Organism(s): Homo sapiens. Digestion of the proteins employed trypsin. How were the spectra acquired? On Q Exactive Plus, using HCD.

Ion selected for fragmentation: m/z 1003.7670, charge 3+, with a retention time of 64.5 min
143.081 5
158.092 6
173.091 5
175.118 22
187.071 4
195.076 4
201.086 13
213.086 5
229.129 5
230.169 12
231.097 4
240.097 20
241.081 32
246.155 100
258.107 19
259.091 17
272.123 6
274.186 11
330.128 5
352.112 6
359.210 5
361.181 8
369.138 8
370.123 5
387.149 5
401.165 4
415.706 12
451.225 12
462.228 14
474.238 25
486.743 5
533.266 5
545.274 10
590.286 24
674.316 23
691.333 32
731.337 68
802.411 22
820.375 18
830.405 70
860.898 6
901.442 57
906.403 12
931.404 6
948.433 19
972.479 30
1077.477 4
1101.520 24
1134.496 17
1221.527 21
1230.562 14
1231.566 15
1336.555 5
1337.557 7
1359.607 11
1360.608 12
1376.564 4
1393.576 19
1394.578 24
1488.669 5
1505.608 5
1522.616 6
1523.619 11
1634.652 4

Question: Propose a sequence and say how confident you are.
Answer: [TMT6plex]-EDAEGVAAEEEQEGDSGEQETGATDAR
Conf.: near certain

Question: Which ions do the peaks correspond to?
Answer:
143.081  int AA
158.092  y1-17
173.091  int AT
175.118  y1
187.071  int DA
201.086  int AE
213.086  int ET-18
229.129  y2-17
230.169  whole tag
231.097  int ET
240.097  int EQ-18
241.081  int EE-18
246.155  y2
258.107  int EQ
259.091  int EE
272.123  int AAE
330.128  int AEE
359.210  b1
361.181  y3
369.138  int EEQ-18
387.149  int EEQ
401.165  int AAEE
462.228  y4
474.238  b2
533.266  y5
545.274  b3
590.286  y6
674.316  b4
691.333  y7
731.337  b5
802.411  a6
820.375  y8
830.405  b6
901.442  b7
931.404  y9-17
948.433  y9
972.479  b8
1077.477  y10
1101.520  b9
1134.496  y11
1221.527  y12
1230.562  b10
1231.566  b10 isotope
1336.555  y13
1337.557  y13 isotope
1359.607  b11
1360.608  b11 isotope
1393.576  y14
1394.578  y14 isotope
1522.616  y15